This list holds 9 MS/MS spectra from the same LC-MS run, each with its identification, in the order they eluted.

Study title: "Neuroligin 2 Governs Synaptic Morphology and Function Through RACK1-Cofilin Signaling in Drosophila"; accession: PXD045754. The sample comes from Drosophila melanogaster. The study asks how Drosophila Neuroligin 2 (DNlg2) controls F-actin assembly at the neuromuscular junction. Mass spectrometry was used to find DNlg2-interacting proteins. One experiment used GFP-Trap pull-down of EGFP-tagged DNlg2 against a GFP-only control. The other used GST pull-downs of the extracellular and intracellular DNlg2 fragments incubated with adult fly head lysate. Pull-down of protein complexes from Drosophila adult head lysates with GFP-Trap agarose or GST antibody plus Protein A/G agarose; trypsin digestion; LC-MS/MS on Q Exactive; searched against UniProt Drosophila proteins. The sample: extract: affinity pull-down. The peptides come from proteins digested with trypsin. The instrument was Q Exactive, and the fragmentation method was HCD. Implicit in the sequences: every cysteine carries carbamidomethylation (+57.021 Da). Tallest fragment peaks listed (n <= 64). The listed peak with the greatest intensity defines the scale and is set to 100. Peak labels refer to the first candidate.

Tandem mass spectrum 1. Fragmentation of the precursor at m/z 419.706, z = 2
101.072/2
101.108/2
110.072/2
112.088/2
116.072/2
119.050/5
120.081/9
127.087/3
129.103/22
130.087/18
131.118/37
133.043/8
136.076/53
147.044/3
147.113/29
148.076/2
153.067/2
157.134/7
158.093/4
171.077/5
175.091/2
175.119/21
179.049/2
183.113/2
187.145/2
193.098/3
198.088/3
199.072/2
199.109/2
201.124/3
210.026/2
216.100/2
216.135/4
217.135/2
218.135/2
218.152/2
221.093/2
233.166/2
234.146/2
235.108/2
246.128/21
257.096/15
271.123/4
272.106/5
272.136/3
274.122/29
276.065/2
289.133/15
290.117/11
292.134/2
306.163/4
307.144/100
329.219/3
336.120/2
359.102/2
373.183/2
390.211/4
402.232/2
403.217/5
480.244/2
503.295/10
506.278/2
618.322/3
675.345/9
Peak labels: 175.119 y1 +R, 390.211 y3 +TN, 503.295 y4 +L, 618.322 y5 +D, 675.345 y6 +G, 221.093 b2 +YG, 336.120 b3 +D, 158.093 y1-NH3, 272.136 y2-NH3, 373.183 y3-NH3, 193.098 a2, 112.088 imm R-NH3, 136.076 imm Y
Sequence: YGDLTNR [0.99]
PTMs: none; From protein: Short stop, isoform H (shot, A1Z9J3); Precursor neutral mass: 837.397 Da

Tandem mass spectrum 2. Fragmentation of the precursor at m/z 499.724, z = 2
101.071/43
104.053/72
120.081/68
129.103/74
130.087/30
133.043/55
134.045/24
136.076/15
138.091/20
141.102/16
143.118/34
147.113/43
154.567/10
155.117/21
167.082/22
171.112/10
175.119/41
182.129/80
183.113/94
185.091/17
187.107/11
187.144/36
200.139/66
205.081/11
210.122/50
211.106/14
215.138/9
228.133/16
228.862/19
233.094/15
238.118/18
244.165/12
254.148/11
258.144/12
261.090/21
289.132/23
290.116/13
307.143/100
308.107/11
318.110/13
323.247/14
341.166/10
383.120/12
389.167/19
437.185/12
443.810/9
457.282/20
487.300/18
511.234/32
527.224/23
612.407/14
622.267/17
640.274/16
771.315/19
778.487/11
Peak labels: 147.113 y1 +K, 307.143 y2 +C, 511.234 y4 +GF, 640.274 y5 +E, 771.315 y6 +M, 228.133 b2 +QV, 129.103 y1-H2O, 130.087 y1-NH3, 289.132 y2-H2O, 290.116 y2-NH3, 437.185 y3-NH3, 622.267 y5-H2O, 210.122 b2-H2O, 211.106 b2-NH3, 341.166 b3-H2O, 527.224 b5-H2O, 101.071 a1, 200.139 a2, 233.094 ME-CO internal, 261.090 ME internal, 308.107 FC internal, 318.110 MEG internal, 104.053 imm M, 120.081 imm F, 133.043 imm C(cam)
Sequence: QVMEGFCK [0.99]
PTMs: only the fixed ones; From protein: BcDNA.GH08312 (Sap-r, Q9Y125); Precursor neutral mass: 997.433 Da

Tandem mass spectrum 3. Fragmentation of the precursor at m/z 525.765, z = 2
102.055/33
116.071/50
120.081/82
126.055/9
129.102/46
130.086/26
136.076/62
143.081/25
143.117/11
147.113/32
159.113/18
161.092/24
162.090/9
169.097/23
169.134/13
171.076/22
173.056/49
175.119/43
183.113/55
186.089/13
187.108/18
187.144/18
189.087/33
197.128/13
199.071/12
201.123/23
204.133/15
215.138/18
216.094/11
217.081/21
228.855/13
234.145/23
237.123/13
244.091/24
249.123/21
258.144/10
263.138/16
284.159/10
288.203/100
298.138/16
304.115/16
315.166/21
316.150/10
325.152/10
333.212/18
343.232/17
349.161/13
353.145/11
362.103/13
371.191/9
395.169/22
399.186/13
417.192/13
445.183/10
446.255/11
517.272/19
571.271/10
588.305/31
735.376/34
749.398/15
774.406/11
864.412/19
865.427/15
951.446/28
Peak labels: 175.119 y1 +R, 288.203 y2 +L, 517.272 y4 +ND, 588.305 y5 +A, 735.376 y6 +F, 864.412 y7 +E, 951.446 y8 +S, 187.108 b2 +VS, 316.150 b3 +E, 169.097 b2-H2O, 298.138 b3-H2O, 159.113 a2, 102.055 imm E, 120.081 imm F
Sequence: VSEFANDLR [0.99]
PTMs: none; From protein: Exocyst complex component 4 (Sec8, Q9VNH6); Precursor neutral mass: 1049.515 Da

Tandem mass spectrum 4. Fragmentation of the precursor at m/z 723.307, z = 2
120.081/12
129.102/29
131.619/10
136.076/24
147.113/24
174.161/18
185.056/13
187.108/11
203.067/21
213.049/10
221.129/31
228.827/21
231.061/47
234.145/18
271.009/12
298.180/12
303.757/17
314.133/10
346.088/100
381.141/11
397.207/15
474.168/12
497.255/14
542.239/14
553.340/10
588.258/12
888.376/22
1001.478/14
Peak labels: 147.113 y1 +K, 234.145 y2 +S, 397.207 y3 +Y, 888.376 y7, 231.061 b2 +DD, 346.088 b3 +D, 129.102 y1-H2O, 213.049 b2-H2O, 203.067 a2, 136.076 imm Y
Sequence: DDDVICTTEYSK [0.99]
PTMs: only the fixed ones; Precursor neutral mass: 1444.599 Da

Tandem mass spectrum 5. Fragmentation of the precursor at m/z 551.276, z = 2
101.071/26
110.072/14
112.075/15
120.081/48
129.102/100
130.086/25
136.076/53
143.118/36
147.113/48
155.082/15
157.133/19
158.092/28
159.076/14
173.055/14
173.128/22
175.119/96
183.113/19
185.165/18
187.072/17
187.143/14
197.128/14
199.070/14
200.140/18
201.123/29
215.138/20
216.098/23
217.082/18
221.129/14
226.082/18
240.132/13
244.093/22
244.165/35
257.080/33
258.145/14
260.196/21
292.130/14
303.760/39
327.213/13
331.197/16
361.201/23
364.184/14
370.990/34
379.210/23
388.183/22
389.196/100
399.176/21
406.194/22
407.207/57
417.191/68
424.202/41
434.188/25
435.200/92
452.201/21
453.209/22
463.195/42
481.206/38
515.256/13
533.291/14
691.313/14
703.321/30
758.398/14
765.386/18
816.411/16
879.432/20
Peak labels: 147.113 y1 +K, 244.165 y2 +P, 331.197 y3 +S, 703.321 y6 +EDQ, 816.411 y7 +I, 173.055 b2 +DG, 129.102 y1-H2O, 130.086 y1-NH3, 258.145 a3, 101.071 imm Q
Sequence: DGLIEDQSPK [0.90]
PTMs: none; From protein: Fatty acid synthase (FASN2, M9PB21); Precursor neutral mass: 1100.537 Da

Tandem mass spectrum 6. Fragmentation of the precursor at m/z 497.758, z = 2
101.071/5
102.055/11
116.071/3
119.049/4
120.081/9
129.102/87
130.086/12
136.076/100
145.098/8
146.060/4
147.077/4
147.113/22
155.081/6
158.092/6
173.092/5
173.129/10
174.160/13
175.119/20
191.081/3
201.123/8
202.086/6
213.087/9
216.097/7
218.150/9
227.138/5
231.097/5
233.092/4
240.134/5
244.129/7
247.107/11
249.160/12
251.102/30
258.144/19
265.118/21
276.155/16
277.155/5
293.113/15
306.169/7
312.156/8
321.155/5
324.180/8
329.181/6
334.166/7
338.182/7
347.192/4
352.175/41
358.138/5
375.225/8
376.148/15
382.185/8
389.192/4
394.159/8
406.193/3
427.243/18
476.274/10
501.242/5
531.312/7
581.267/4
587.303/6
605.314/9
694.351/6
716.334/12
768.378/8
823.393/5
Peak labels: 147.113 y1 +K, 276.155 y2 +E, 375.225 y3 +V, 476.274 y4 +T, 605.314 y5 +E, 768.378 y6 +Y, 227.138 b2 +(ac)-AL, 129.102 y1-H2O, 130.086 y1-NH3, 258.144 y2-H2O, 587.303 y5-H2O, 376.148 YET-H2O internal, 394.159 YET internal, 102.055 imm E, 136.076 imm Y
Sequence: (ac)-ALYETVEK [0.99]
PTMs: acetylation on the N-terminus; Precursor neutral mass: 993.501 Da

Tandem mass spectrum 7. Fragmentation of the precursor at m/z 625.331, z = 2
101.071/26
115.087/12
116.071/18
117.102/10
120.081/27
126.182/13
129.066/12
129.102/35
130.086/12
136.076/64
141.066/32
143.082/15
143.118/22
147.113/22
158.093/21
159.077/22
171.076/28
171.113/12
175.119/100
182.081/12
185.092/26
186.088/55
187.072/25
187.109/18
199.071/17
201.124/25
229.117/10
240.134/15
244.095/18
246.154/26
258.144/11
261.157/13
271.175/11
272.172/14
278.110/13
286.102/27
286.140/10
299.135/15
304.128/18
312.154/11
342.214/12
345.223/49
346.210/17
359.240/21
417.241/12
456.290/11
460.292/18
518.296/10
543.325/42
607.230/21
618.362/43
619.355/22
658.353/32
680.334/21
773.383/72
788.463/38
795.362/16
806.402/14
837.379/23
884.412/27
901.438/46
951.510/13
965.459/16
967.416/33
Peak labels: 175.119 y1 +R, 359.240 y3 +AL, 618.362 y6 +STA, 788.463 y8 +GI, 185.092 b2 +(ac)-AA, 299.135 b3 +N, 158.093 y1-NH3, 271.175 y2-NH3, 342.214 y3-NH3, 240.134 GIS-H2O internal, 258.144 GIS internal, 136.076 imm Y
Sequence: (ac)-AANYGISTAALR [0.99]
PTMs: acetylation on the N-terminus; From protein: COP9 signalosome complex subunit 4 (CSN4, Q9V345); Precursor neutral mass: 1248.647 Da

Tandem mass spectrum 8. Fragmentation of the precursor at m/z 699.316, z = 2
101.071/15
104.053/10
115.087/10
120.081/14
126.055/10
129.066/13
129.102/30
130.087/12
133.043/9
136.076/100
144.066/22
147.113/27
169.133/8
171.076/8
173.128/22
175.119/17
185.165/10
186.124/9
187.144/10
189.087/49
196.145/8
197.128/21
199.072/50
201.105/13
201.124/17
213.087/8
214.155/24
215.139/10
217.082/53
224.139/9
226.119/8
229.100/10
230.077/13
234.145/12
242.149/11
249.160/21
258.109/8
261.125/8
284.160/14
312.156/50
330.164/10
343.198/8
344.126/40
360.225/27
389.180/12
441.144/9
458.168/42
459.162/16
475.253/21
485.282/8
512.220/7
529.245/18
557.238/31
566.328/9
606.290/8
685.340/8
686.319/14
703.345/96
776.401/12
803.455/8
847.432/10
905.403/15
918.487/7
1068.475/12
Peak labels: 147.113 y1 +K, 360.225 y3 +NV, 475.253 y4 +D, 606.290 y5 +M, 703.345 y6 +P, 905.403 y8 +SD, 1068.475 y9 +Y, 217.082 b2 +DT, 330.164 b3 +I, 129.102 y1-H2O, 130.087 y1-NH3, 343.198 y3-NH3, 685.340 y6-H2O, 686.319 y6-NH3, 199.072 b2-H2O, 312.156 b3-H2O, 189.087 a2, 187.144 TI-CO internal, 197.128 TI-H2O internal, 201.105 PM-CO internal, 213.087 DP internal, 215.139 TI internal, 229.100 PM internal, 230.077 DN internal, 344.126 DPM internal, 458.168 PMDN internal, 557.238 PMDNV internal, 104.053 imm M, 136.076 imm Y
Sequence: DTIYSDPMDNVK [0.99]
PTMs: none; Precursor neutral mass: 1396.617 Da

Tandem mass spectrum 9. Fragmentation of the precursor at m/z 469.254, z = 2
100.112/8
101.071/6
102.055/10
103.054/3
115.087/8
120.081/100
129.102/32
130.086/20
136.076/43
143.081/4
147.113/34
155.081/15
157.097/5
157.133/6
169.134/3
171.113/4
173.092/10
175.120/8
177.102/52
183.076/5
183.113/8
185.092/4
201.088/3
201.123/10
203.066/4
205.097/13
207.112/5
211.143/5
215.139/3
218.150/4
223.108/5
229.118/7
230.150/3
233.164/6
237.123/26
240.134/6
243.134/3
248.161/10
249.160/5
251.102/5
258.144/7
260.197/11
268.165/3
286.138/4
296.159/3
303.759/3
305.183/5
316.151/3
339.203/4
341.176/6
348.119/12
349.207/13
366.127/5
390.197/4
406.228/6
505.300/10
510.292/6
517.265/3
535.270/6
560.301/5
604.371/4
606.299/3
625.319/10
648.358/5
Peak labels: 147.113 y1 +K, 248.161 y2 +T, 349.207 y3 +T, 505.300 y5 +GV, 604.371 y6 +V, 205.097 b2 +GF, 129.102 y1-H2O, 130.086 y1-NH3, 230.150 y2-H2O, 177.102 a2, 240.134 GVT-H2O internal, 258.144 GVT internal, 286.138 EVG internal, 102.055 imm E, 120.081 imm F
Sequence: GFEVGVTTK [0.95]
PTMs: none; Precursor neutral mass: 936.493 Da
Likely co-fragmented peptide: AAFLETSAK (2+, m/z 469.25): 143.081 b2, 218.150 y2, 305.183 y3, 406.228 y4, 535.270 y5, 648.358 y6